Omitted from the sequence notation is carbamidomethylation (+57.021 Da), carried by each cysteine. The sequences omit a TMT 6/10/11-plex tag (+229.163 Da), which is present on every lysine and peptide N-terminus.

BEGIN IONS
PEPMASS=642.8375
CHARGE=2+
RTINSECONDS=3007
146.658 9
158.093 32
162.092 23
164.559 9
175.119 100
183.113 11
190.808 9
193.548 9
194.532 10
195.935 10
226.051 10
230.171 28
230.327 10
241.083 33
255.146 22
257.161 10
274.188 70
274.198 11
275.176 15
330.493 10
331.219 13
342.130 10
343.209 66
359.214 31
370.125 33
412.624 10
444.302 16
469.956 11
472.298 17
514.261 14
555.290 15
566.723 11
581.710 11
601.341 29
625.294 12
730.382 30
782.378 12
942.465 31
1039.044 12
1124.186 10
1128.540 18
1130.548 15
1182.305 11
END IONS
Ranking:
- ELEEPDAPR [confident]
Modified residues: only the fixed ones | Calculated monoisotopic mass: 1283.6560 Da | Intensity explained: 50% | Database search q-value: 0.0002 | Order not fixed by the main ion series: P5-D6, A7-P8
Peak labels:
- 175.119: y1
- 343.209: y3
- 555.290: y5
- 359.214: b1
- 472.298: b2
- 601.341: b3
- 730.382: b4
- 942.465: b6
- 158.093: y1-17
- 255.146: y2-17
- 331.219: a1
- 444.302: a2
- 342.130: internal-EPD
- 230.171: whole tag

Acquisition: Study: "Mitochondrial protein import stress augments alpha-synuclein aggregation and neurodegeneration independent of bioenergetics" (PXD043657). organism=Mus musculus. Sample details: material: spinal cord, Triton X-100 insoluble fraction; extract: 0.5% Triton X-100 insoluble fraction. The proteins underwent trypsin digestion. For these measurements the instrument was Orbitrap Fusion Lumos.